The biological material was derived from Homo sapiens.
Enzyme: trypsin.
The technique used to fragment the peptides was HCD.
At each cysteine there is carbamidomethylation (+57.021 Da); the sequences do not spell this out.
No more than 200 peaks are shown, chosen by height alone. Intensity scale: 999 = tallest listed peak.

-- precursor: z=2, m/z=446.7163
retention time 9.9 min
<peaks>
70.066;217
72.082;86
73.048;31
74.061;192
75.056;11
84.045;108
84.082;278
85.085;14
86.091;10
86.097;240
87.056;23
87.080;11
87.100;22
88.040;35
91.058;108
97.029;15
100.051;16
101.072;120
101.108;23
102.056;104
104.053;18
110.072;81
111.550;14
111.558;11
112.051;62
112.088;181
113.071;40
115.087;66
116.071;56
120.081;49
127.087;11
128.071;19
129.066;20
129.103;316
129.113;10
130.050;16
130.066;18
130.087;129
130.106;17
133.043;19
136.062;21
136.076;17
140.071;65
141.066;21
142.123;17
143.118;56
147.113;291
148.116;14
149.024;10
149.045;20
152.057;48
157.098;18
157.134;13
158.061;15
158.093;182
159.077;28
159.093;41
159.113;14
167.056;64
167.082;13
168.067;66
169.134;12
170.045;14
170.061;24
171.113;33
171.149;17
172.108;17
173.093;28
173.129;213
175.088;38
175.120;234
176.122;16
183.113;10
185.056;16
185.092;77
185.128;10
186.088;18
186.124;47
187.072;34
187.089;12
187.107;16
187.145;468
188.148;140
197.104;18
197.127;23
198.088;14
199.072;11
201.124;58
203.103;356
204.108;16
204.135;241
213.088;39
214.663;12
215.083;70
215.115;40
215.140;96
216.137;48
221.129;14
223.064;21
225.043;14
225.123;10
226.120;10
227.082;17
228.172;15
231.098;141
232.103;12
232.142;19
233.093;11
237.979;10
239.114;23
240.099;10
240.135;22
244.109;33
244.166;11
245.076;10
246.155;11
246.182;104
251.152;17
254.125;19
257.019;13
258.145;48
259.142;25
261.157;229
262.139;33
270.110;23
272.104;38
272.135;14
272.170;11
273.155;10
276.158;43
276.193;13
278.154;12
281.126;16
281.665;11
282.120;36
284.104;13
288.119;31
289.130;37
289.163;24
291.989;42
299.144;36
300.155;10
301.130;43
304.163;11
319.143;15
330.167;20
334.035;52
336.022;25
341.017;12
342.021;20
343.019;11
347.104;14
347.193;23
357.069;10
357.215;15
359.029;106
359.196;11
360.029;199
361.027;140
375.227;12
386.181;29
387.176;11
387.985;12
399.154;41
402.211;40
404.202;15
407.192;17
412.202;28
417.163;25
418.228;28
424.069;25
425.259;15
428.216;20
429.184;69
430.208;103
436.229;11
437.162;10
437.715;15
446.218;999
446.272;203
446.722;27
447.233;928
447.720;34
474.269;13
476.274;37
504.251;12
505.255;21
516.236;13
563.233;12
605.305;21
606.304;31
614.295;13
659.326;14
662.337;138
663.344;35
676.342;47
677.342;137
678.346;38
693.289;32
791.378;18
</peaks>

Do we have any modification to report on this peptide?
None.

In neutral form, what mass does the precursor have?
The neutral mass is 891.418 Da, from (m/z − 1.00728) × 2.

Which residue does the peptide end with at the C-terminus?
Lysine (K)

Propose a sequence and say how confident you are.
TEGETEVK
Match confidence: very strong, 99%

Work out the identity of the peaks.
y1 147.113, y2 246.182, y3 375.227, y4 476.274, y6 662.337, y7 791.378, b2 231.098, b3 288.119, b4 417.163, y1-H2O 129.103, y1-NH3 130.087, y2-H2O 228.172, y3-H2O 357.215, b2-H2O 213.088, b3-H2O 270.110, b4-H2O 399.154, a1 74.061, a2 203.103, p-H2O++ 437.715, int(TEV) 330.167, Imm-V 72.082, Imm-E-H2O 84.045, Imm-K-NH3 84.082, Imm-K 101.108, Imm-E 102.056, Imm-K-NH3 isotope 85.085, y1 isotope 148.116, a2 isotope 204.108, b2 isotope 232.103, y6 isotope 663.344